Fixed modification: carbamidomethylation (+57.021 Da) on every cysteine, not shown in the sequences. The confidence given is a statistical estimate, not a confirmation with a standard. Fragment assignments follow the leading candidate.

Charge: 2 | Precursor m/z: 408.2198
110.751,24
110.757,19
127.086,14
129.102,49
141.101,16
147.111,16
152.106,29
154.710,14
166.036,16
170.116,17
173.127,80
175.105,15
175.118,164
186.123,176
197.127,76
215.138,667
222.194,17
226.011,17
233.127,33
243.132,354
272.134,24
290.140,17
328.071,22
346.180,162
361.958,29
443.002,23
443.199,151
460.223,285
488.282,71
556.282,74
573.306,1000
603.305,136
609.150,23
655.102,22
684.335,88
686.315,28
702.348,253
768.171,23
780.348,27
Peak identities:
175.118: y1
215.138: a2
243.132: b2
272.134: y2-17
346.180: y3
443.199: y4-17
460.223: y4
556.282: y5-17
573.306: y5
684.335: y6-18
702.348: y6
Sequence: LELNGNR
Probability: 99%
Modifications: none; Formula: C33H58N12O12; Error: -5.7 ppm; Bond coverage: 5 of 6; From protein: E3 ubiquitin-protein ligase SIAH2 (SIAH2, O43255); Position in protein: 265-271; Precursor neutral mass: 814.425 Da

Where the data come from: Organism: Homo sapiens. enzyme=trypsin. Tandem mass spectra were obtained by HCD.